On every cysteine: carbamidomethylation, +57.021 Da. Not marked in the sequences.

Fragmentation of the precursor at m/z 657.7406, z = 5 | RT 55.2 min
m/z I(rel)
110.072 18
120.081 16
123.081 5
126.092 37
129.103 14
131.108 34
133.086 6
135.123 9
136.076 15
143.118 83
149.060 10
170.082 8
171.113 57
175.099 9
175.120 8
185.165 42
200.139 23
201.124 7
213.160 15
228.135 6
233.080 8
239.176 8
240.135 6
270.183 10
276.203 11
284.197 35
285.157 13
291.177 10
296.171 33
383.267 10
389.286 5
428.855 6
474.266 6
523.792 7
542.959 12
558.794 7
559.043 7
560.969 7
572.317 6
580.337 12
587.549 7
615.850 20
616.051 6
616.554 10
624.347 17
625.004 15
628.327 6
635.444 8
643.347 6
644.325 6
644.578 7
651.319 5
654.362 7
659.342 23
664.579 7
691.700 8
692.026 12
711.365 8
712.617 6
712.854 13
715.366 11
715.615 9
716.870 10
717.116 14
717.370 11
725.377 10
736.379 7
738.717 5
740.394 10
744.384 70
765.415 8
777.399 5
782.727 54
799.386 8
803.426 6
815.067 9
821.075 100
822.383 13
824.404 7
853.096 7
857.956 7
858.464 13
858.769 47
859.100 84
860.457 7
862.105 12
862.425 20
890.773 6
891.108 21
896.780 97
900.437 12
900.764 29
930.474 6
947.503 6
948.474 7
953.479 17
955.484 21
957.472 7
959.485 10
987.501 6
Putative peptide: AVIVK[Malonyl]NIDDGTSDRPYSHALVAGIDRYPR, near certain, 99%
Mods: malonylation on K5
Molecular formula: C143H226N42O47
Calculated mass: 3283.6586 Da
Bond coverage: 19 of 28
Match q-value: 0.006
From protein: Large ribosomal subunit protein eL27 (Rpl27, P61358)
Protein positions: 23-51
Measured neutral mass: 3283.667 Da
Order not shown by the fragments: A1-V2, S12-D13, P15-H18, A22-I24, R26-P28
Peak identities:
175.120  y1
296.171  y4++
947.503  y8
523.792  y9++
580.337  y10++
615.850  y11++
857.956  y15++
572.317  y15+++
624.347  y16+++
691.700  y18+++
725.377  y19+++
744.384  y20+++
782.727  y21+++
821.075  y22+++
858.769  y23+++
896.780  y24+++
171.113  b2
284.197  b3
383.267  b4
860.457  b24+++
858.464  y7-H2O
930.474  y8-NH3
143.118  a2
185.165  internal VI-CO
200.139  internal NI-CO
213.160  internal VI
228.135  internal NI
110.072  imm(H)
136.076  imm(Y)
859.100  y23+++ isotope

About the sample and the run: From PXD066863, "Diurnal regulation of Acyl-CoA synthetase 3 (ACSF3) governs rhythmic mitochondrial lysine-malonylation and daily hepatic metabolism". The biological material was derived from Mus musculus. Conditions of this sample: material: liver; genotype: Acsf3 knockdown (sh-Acsf3); time: 21 hour; extract: anti-malonyl-lysine antibody enrichment; spike-in: heavy SILAC liver reference mix. For digestion, trypsin was used. For these measurements the instrument was Orbitrap Exploris 480 and fragmentation was done by HCD.